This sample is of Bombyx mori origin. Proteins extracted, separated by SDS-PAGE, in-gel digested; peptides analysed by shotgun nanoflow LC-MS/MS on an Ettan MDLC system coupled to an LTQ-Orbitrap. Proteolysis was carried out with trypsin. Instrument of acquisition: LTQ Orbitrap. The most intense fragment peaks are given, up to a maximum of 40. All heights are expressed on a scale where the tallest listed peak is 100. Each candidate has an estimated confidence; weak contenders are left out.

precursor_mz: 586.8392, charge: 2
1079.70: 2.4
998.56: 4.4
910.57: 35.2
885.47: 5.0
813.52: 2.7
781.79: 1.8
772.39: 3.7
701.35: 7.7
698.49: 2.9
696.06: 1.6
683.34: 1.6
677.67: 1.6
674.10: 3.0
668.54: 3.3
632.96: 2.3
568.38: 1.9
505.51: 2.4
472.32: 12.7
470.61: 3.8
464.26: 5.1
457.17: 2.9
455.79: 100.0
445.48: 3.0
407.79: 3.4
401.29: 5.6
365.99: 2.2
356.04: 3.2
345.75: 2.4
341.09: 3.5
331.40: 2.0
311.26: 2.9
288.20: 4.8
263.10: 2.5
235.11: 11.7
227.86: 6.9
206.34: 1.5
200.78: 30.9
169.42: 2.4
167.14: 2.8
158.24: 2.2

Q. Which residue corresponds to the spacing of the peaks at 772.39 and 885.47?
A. Gap: 113.08 | Match: leucine or isoleucine (L/I) | Residue mass: 113.08

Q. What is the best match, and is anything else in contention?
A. DFPDILALLR - 99%

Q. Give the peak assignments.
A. y8++ at 455.79; y8 at 910.57; y4 at 472.32; a2 at 235.11; b6 at 701.35; y3 at 401.29; b8 at 885.47; y2 at 288.20; b9 at 998.56; b7 at 772.39; y6 at 698.49; b4-H2O at 457.17; y7 at 813.52; b2 at 263.10; y5-NH3 at 568.38; b6-H2O at 683.34

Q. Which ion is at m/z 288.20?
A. m/z 288.20 represents y2, namely the last 2 residues (LR), charge 1+.

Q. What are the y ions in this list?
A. y2, y3, y4, y6, y7 and y8.

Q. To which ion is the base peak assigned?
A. m/z: 455.79 | Ion: y8++ | Description: the last 8 residues (PDILALLR), charge 2+

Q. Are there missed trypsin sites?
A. None present.